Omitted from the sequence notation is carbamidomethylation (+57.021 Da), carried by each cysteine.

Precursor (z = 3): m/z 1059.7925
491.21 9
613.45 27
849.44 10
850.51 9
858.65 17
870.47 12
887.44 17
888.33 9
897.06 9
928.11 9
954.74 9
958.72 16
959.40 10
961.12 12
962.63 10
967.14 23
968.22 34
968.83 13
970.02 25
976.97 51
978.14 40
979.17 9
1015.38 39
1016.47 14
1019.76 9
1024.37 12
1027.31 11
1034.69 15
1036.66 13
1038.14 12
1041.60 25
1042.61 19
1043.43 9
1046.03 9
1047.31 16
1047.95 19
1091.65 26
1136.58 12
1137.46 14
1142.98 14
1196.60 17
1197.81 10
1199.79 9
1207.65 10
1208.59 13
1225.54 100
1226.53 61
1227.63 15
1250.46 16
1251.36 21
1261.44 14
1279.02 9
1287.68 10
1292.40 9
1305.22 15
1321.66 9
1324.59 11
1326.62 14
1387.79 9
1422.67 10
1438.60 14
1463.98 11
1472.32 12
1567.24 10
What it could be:
1. YSQKDDLDYNGYNYNVPLQM(+15.99)YDNNSK (0.90)
Mods: oxidation on M20
Explained intensity: 37%
Cleavages seen: 7 of 25
Measured neutral mass: 3176.356 Da
Stretches of unproven order: Y1-D5, D6-Y12, N13-Y14, P17-L18, M20-K26
Labelled peaks:
491.21 9 ?
613.45 27 ?
849.44 10 ?
850.51 9 ?
858.65 17 y14 2+
870.47 12 b14 2+
887.44 17 y7
888.33 9 y7 M+1
897.06 9 ?
928.11 9 ?
954.74 9 ?
958.72 16 ?
959.40 10 ?
961.12 12 ?
962.63 10 ?
967.14 23 ?
968.22 34 y16 2+ or b16-H2O 2+
968.83 13 ?
970.02 25 ?
976.97 51 b16 2+
978.14 40 ?
979.17 9 ?
1015.38 39 y8
1016.47 14 y8 M+1
1019.76 9 ?
1024.37 12 ?
1027.31 11 ?
1034.69 15 ?
1036.66 13 ?
1038.14 12 ?
1041.60 25 ?
1042.61 19 ?
1043.43 9 ?
1046.03 9 ?
1047.31 16 ?
1047.95 19 ?
1091.65 26 ?
1136.58 12 ?
1137.46 14 ?
1142.98 14 ?
1196.60 17 ?
1197.81 10 ?
1199.79 9 ?
1207.65 10 ?
1208.59 13 y10-NH3
1225.54 100 y10
1226.53 61 y10 M+1
1227.63 15 ?
1250.46 16 ?
1251.36 21 ?
1261.44 14 ?
1279.02 9 y21 2+
1287.68 10 ?
1292.40 9 ?
1305.22 15 ?
1321.66 9 ?
1324.59 11 y11
1326.62 14 ?
1387.79 9 ?
1422.67 10 ?
1438.60 14 y12
1463.98 11 ?
1472.32 12 ?
1567.24 10 ?

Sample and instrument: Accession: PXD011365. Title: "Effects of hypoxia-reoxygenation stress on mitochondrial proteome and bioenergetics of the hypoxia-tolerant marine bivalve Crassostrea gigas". The origin of the sample is Magallana gigas. Recorded for this sample: material: gill mitochondria; extract: phosphoprotein-enriched mitochondrial proteins. The proteins underwent trypsin digestion. MS2 resolution: low (0.5 m/z tolerance).